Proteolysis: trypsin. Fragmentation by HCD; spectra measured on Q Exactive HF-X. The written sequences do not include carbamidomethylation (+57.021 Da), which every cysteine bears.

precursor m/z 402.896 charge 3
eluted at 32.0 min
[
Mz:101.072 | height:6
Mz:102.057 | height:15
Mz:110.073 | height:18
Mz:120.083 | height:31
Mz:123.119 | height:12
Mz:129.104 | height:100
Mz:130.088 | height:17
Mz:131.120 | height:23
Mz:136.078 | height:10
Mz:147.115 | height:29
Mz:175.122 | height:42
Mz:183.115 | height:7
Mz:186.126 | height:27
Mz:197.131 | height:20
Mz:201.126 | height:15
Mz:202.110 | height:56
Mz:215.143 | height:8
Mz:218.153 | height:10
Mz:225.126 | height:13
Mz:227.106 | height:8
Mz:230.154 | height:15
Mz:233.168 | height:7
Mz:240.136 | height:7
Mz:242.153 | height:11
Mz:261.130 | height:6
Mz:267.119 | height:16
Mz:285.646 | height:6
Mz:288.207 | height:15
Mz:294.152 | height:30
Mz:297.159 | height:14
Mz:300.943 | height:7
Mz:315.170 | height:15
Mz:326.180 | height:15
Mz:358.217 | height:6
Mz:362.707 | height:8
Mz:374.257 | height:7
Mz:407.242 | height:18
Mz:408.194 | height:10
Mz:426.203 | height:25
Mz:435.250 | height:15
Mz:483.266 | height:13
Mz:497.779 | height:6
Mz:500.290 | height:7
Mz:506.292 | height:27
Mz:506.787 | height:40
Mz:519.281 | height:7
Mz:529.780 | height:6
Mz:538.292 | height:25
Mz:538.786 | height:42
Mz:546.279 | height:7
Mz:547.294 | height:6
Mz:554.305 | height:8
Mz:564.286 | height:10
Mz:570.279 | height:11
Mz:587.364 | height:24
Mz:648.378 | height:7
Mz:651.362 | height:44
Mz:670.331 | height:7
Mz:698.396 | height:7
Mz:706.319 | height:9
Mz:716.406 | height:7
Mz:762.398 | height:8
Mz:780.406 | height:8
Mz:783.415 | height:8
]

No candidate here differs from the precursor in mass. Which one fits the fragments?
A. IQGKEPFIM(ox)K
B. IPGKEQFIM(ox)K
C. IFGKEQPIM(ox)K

Result: A, IQGKEPFIM(ox)K. The b and y ions that match come to 8 for A, 4 for B and 3 for C.

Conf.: 0.99
Annotation:
mz,ion
129.104,y1-H2O
651.362,y5
538.786,y9-NH3(2+)
120.083,imm. F
294.152,y2
147.115,y1
538.292,y9-H2O(2+)
587.364,y5-CH4SO
407.242,y3
130.088,y1-NH3
315.170,internal GKE
102.057,imm. E
230.154,y2-CH4SO
297.159,internal GKE-H2O
483.266,y8(2+)
225.126,b2-NH3
242.153,b2
780.406,y6
783.415,b7-NH3
554.305,y4
762.398,y6-H2O
716.406,y6-CH4SO
101.072,imm. Q
547.294,y9(2+)
358.217,internal PFI